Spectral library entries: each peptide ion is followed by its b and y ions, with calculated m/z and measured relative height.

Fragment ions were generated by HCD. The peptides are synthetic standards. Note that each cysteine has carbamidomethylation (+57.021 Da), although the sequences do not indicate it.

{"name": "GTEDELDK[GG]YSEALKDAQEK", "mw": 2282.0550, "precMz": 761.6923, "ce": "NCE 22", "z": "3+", "mz": [147.113, 159.076, 276.155, 288.119, 359.690, 403.146, 416.232, 451.751, 475.251, 516.272, 532.189, 559.788, 590.278, 641.320, 645.273, 718.373, 726.810, 760.300, 819.902, 831.457, 876.444, 902.494, 904.913, 940.965, 998.479, 1002.437, 1063.000, 1068.982, 1118.569], "relInt": [220, 260, 40, 60, 30, 180, 40, 150, 130, 50, 180, 210, 170, 260, 110, 170, 60, 80, 920, 60, 870, 60, 120, 590, 1000, 50, 550, 120, 180], "ann": ["y1", "b2", "y2", "b3", "y6++", "b4", "y7++", "y8++", "y4", "y9++", "b5", "y10++", "y5", "y11++", "b6", "y6", "b12++", "b7", "y13++", "y7", "y14++", "y8", "b15++", "y15++", "y16++", "b8", "y17++", "b18++", "y10"]}

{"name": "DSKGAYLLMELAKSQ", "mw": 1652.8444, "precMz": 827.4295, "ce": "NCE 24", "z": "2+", "mz": [147.076, 234.108, 331.161, 362.203, 388.183, 433.241, 459.220, 546.325, 554.771, 611.313, 622.283, 646.831, 675.367, 710.879, 726.400, 735.367, 754.395, 769.916, 806.408, 848.451, 919.492, 979.492, 1032.576, 1108.534, 1195.639, 1221.618, 1266.676, 1292.656, 1323.698, 1420.750, 1507.782], "relInt": [220, 460, 120, 520, 110, 340, 280, 230, 70, 60, 250, 30, 310, 170, 440, 330, 760, 1000, 520, 410, 380, 200, 290, 220, 230, 200, 70, 350, 280, 110, 30], "ann": ["y1", "y2", "b3", "y3", "b4", "y4", "b5", "y5", "b10++", "b11++", "b6", "b12++", "y6", "b13++", "y13++", "b7", "b14++", "y14++", "y7", "b8", "y8", "b9", "y9", "b10", "y10", "b11", "y11", "b12", "y12", "b13", "b14"]}

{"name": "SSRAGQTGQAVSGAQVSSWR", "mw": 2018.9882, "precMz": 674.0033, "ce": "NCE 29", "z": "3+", "mz": [175.119, 268.135, 331.172, 361.198, 373.183, 381.698, 417.217, 437.212, 448.230, 459.231, 472.731, 489.244, 522.265, 535.262, 538.778, 565.781, 587.290, 594.292, 629.810, 634.331, 638.326, 688.337, 693.840, 745.359, 762.389, 830.406, 833.426, 845.419, 873.417, 890.448, 944.454, 977.480, 1043.523, 1076.548, 1130.555, 1147.585, 1187.576, 1258.613], "relInt": [62, 15, 31, 46, 46, 185, 31, 246, 123, 31, 431, 62, 62, 338, 15, 46, 123, 15, 62, 292, 31, 62, 31, 169, 231, 31, 138, 46, 185, 477, 431, 1000, 200, 185, 62, 92, 15, 46], "ann": ["y1", "y4++", "b3", "y2", "b8++", "y6++", "y7++", "b9++", "y3", "b5", "b10++", "y9++", "b11++", "y4", "y10++", "b12++", "b6", "b13++", "b14++", "y5", "y12++", "b7", "b15++", "b8", "y6", "b18++", "y7", "y17++", "b9", "y8", "b10", "y9", "b11", "y10", "b12", "y11", "b13", "b14"]}

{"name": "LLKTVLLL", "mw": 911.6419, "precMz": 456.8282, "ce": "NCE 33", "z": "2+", "mz": [132.102, 227.175, 245.186, 355.270, 456.318, 555.386, 668.471, 686.481, 781.555, 799.565], "relInt": [940, 260, 510, 100, 160, 850, 1000, 270, 190, 70], "ann": ["y1", "b2", "y2", "b3", "b4", "b5", "b6", "y6", "b7", "y7"]}

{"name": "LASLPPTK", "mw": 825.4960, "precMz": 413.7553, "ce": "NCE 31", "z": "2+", "mz": [147.113, 185.128, 221.637, 248.160, 272.160, 345.213, 442.266, 555.350, 642.382, 713.419], "relInt": [20, 220, 20, 20, 60, 90, 1000, 50, 370, 280], "ann": ["y1", "b2", "y4++", "y2", "b3", "y3", "y4", "y5", "y6", "y7"]}

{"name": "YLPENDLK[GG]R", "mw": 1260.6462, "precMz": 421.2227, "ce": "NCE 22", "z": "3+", "mz": [175.119, 277.155, 417.257, 493.257, 530.341, 549.799, 759.411, 888.453], "relInt": [10, 100, 30, 1000, 20, 20, 70, 30], "ann": ["y1", "b2", "y2", "y7++", "y3", "y8++", "y5", "y6"]}

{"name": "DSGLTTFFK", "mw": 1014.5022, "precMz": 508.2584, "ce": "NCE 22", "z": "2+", "mz": [147.113, 203.066, 260.088, 294.181, 373.172, 378.718, 441.250, 450.745, 474.219, 542.297, 643.345, 722.336, 756.429, 813.451, 869.404, 900.483], "relInt": [90, 180, 340, 80, 210, 20, 50, 70, 50, 160, 1000, 10, 270, 530, 20, 10], "ann": ["y1", "b2", "b3", "y2", "b4", "y6++", "y3", "y8++", "b5", "y4", "y5", "b7", "y6", "y7", "b8", "y8"]}

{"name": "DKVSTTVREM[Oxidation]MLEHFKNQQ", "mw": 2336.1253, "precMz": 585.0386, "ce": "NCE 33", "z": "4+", "mz": [147.076, 244.129, 275.135, 343.198, 389.178, 401.204, 430.230, 465.725, 508.772, 517.273, 522.267, 582.290, 587.787, 636.642, 647.810, 650.326, 664.341, 665.652, 688.340, 698.675, 704.352, 731.026, 768.873, 801.400, 903.935, 954.459, 997.975], "relInt": [1000, 510, 30, 290, 30, 180, 20, 20, 20, 120, 30, 90, 20, 30, 60, 30, 170, 400, 40, 250, 60, 20, 30, 70, 30, 40, 20], "ann": ["y1", "b2", "y2", "b3", "y3", "y6++", "b4", "y7++", "b9++", "y4", "y8++", "b10++", "y9++", "y15+++", "b11++", "b16+++", "y5", "y16+++", "b17+++", "y17+++", "b12++", "b18+++", "b13++", "y6", "y14++", "y15++", "y16++"]}

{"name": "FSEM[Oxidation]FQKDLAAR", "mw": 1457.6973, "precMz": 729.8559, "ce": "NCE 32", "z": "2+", "mz": [175.119, 235.108, 246.156, 317.193, 364.150, 430.277, 474.767, 511.186, 545.304, 548.284, 612.806, 656.322, 673.399, 801.458, 948.526, 1029.435, 1095.562, 1224.604], "relInt": [390, 250, 170, 280, 160, 890, 190, 160, 680, 410, 340, 590, 840, 930, 1000, 110, 100, 110], "ann": ["y1", "b2", "y2", "y3", "b3", "y4", "y8++", "b4", "y5", "y9++", "y10++", "y11++", "y6", "y7", "y8", "b8", "y9", "y10"]}

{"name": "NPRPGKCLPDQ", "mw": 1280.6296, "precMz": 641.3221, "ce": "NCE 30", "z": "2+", "mz": [147.076, 212.103, 262.103, 359.156, 368.204, 405.706, 462.248, 472.240, 510.774, 522.278, 535.774, 568.287, 584.301, 650.373, 810.404, 914.440, 923.488, 1070.541, 1135.568], "relInt": [160, 10, 130, 1000, 230, 40, 120, 90, 90, 20, 60, 540, 110, 110, 80, 120, 690, 20, 50], "ann": ["y1", "b2", "y2", "y3", "b3", "b7++", "b8++", "y4", "b9++", "b5", "y9++", "b10++", "y10++", "b6", "b7", "y8", "b8", "y9", "b10"]}